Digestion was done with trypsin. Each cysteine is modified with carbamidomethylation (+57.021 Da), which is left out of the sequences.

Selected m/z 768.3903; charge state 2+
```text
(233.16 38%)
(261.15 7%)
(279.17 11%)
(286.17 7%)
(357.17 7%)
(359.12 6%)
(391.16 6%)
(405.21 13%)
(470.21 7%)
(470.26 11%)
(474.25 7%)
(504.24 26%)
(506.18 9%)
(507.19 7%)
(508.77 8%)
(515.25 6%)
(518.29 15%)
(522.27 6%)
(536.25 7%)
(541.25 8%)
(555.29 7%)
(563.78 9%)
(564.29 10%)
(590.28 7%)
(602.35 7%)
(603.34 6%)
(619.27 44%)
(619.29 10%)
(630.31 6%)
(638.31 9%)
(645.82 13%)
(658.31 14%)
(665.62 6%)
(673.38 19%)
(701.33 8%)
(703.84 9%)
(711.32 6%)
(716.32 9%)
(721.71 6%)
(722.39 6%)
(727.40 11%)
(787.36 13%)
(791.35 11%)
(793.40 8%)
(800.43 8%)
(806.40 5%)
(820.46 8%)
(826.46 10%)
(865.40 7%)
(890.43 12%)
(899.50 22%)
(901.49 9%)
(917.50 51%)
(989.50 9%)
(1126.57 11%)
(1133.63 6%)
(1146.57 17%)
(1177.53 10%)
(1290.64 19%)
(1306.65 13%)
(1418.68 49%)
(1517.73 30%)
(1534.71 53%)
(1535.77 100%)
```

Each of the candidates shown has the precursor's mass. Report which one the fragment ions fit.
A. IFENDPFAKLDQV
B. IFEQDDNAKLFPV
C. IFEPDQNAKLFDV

It is A, IFENDPFAKLDQV. A count of matched b and y ions gives 13 for A, 3 for B and 4 for C.

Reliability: almost certain, 99%
Peak identities: 474.25 is y4+, 602.35 is y5+, 673.38 is y6+, 820.46 is y7+, 917.50 is y8+, 1146.57 is y10+, 638.31 is y11++, 261.15 is b2+, 504.24 is b4+, 619.27 is b5+, 716.32 is b6+, 1290.64 is b11+, 645.82 is b11++, 1418.68 is b12+, 899.50 is y8-H2O+, 701.33 is b12-NH3++, 233.16 is a2+, 1535.77 is parent+, 359.12 is internal END